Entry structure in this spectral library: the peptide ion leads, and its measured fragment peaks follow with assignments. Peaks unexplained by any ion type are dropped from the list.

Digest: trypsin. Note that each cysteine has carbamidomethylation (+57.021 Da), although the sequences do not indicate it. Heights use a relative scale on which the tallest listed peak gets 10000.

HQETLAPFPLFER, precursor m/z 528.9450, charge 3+
110.071	3276 imm(H)
120.081	7188 imm(F)
158.093	482 y1-NH3
175.119	1219 y1
183.149	1176 int(PL-CO)
211.145	691 int(PL)
217.133	3948 int(PF-CO)
245.128	978 int(PF)
249.100	676 b2-NH3
249.125	449 int(FE-CO)
266.123	851 b2
277.121	516 int(FE)
451.230	1164 y3
478.203	1147 b4-H2O
496.222	792 b4
564.318	747 y4
591.285	668 b5-H2O
609.293	1017 b5
661.367	10000 y5
680.332	5776 b6
905.483	2693 y7
906.499	2153 y7 iso1
Conf.: 99%

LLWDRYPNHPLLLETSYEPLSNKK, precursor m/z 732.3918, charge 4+
211.144	1339 int(PL)
223.108	1154 int(SY-CO)
227.175	726 b2
243.146	254 int(NK)
251.102	252 int(SY)
265.118	517 int(YE-CO)
293.112	825 int(YE)
324.228	771 int(PLL)
330.177	305 int(SNK)
343.713	580 y6++
389.250	311 y3
412.222	244 int(PLSN)
437.311	278 int(PLLL)
459.259	287 y4-NH3
476.284	2192 y4
540.313	1338 int(PLSNK)
589.364	1543 y5
668.413	491 y6-H2O
669.395	640 y6-NH3
686.419	10000 y6
759.915	622 b12++
797.451	958 y7-H2O
815.462	1472 y7
847.442	248 b6
978.524	1035 y8
1047.555	248 y9-H2O
1058.540	1345 b8
1065.561	540 y9
1167.604	260 a9
1195.596	2124 b9
Conf.: 99%